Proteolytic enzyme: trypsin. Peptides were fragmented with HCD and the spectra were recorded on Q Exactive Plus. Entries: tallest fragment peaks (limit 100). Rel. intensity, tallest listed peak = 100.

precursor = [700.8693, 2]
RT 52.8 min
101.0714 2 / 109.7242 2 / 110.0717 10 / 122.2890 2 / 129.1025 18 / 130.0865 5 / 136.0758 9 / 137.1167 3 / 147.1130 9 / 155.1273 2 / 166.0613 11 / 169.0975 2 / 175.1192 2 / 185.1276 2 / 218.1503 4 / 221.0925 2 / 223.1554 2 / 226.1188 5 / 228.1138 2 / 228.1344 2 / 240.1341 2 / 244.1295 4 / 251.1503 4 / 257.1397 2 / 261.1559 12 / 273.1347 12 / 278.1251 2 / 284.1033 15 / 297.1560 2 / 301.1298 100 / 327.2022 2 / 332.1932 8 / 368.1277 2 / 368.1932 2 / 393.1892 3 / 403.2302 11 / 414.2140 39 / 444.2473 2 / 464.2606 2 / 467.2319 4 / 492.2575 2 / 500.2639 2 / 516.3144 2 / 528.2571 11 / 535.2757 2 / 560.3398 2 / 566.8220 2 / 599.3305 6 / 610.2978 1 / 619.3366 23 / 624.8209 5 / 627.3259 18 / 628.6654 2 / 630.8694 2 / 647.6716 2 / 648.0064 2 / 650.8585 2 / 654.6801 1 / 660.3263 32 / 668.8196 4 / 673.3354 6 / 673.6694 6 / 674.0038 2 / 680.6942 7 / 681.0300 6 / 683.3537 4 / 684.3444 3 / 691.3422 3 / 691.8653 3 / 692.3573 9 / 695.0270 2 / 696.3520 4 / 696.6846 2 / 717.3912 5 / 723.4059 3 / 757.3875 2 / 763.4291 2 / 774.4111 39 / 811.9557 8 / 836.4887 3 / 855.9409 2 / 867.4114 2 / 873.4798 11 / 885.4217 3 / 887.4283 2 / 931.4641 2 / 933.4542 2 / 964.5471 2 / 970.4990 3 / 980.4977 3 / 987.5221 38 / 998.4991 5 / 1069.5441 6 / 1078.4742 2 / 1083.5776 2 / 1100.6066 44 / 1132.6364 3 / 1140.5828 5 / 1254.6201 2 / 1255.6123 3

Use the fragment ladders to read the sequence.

Since the precursor at m/z 700.8693 has charge 2+, its neutral mass is 1399.724 Da.

y series from the C-terminal end, starting value H2O + H+ (19.018):
y1 147.1130: +128.0952 = K
y2 261.1559: +114.0429 = N
y3 332.1932: +71.0373 = A
y4 403.2302: +71.0370 = A
y5 516.3144: +113.0842 = L/I
y? 717.3912: +201.0768 = a gap consistent with N + S
y? 774.4111: +57.0199 = G
y? 873.4798: +99.0687 = V
y? 987.5221: +114.0423 = N
y? 1100.6066: +113.0845 = L/I
Remaining mass between the last y ion and MH+: 300.12 = a gap consistent with H + Y, or N + W

Beginning at a proton (1.007), read the b ions from the N-terminus:
b2 301.1298: +300.1225 = a gap consistent with H + Y, or N + W
b3 414.2140: +113.0842 = L/I
b4 528.2571: +114.0431 = N
b5 627.3259: +99.0688 = V
b6 684.3444: +57.0185 = G
b? 885.4217: +201.0773 = a gap consistent with N + S
b? 998.4991: +113.0774 = L/I
b? 1069.5441: +71.0450 = A
b? 1140.5828: +71.0387 = A
b? 1254.6201: +114.0373 = N
MH+ less water exceeds the last b ion by 128.10, corresponding to K

Partial sequence: [gap 300.1225]LNVG[gap 201.0773]LAANK. L = Leu or Ile.

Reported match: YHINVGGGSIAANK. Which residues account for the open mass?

YH accounts for the 300.1225 gap (calc. 300.122).
GGS accounts for the 201.0773 gap (calc. 201.075).
Peptide mass: 1399.721 Da (calculated).

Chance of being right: 99%
Peak assignments:
110.0717: imm H
129.1025: y1-H2O
130.0865: y1-NH3
136.0758: imm Y
147.1130: y1
185.1276: IA internal
223.1554: HI-CO internal
228.1344: IN internal
244.1295: y2-NH3
251.1503: HI internal
261.1559: y2
273.1347: a2
301.1298: b2
327.2022: INV internal
332.1932: y3
403.2302: y4
414.2140: b3
464.2606: HINV internal
500.2639: a4
516.3144: y5
528.2571: b4
535.2757: b11++
599.3305: a5
610.2978: b5-NH3
619.3366: y13++
627.3259: b5
684.3444: b6
691.8653: p-H2O++
692.3573: p-NH3++
717.3912: y8
757.3875: y9-NH3
774.4111: y9
867.4114: b9-H2O
873.4798: y10
885.4217: b9
970.4990: y11-NH3
980.4977: b10-H2O
987.5221: y11
998.4991: b10
1069.5441: b11
1083.5776: y12-NH3
1100.6066: y12
1140.5828: b12
1254.6201: b13